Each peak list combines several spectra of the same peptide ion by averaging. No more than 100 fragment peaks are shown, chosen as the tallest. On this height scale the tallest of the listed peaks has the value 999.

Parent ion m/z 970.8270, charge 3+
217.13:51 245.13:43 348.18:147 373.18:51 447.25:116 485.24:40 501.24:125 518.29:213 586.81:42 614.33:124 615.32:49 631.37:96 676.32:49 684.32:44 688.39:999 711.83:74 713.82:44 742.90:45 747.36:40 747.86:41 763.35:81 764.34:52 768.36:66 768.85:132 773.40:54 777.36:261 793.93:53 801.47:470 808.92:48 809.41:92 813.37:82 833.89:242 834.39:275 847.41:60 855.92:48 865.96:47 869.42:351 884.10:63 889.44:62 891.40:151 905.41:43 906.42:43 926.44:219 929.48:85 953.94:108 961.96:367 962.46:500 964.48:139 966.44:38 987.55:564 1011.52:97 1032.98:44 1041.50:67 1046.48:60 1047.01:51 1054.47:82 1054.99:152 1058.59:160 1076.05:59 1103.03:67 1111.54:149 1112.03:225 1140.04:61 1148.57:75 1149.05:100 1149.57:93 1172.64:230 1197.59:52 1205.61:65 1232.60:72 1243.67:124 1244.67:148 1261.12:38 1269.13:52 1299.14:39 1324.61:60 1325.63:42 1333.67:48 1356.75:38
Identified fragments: 688.39 y8+; 987.55 y10+; 962.46 b17++; 801.47 y9+; 834.39 b14++; 1172.64 y12+; 1112.03 b19++; 518.29 y6+; 1058.59 y11+; 1244.67 y13+ isotope; 348.18 y4+; 768.85 b13-H2O++; 501.24 b4+; 1243.67 y13+; 614.33 b5+; 447.25 y5+; 953.94 b17-NH3++; 1149.05 y22++; 631.37 y7+; 1149.57 y22++ isotope; 1232.60 b22++; 1103.03 b19-H2O++; 1205.61 y23++; 889.44 y25+++; 1140.04 y22-H2O++; 1046.48 b18-H2O++; 1324.61 b11+; 793.93 y16++; 217.13 a2+; 373.18 b3+; 615.32 b5+ isotope; 1333.67 y25++; 245.13 b2+; 1325.63 b11+ isotope; 586.81 y12++; 485.24 internal NAWL; 1261.12 y24-NH3++; 1356.75 y14+
Leading candidate: IMQQIDEDHTLTQ(+0.98)LANAWLGIAVGGSK
Estimated confidence: good
PTMs: deamidation on Q13
Molecular formula: C127H204N34O42S
Backbone bonds with an ion: 16 of 26

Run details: Species of origin: Zea mays. The experiment used CID for fragmentation.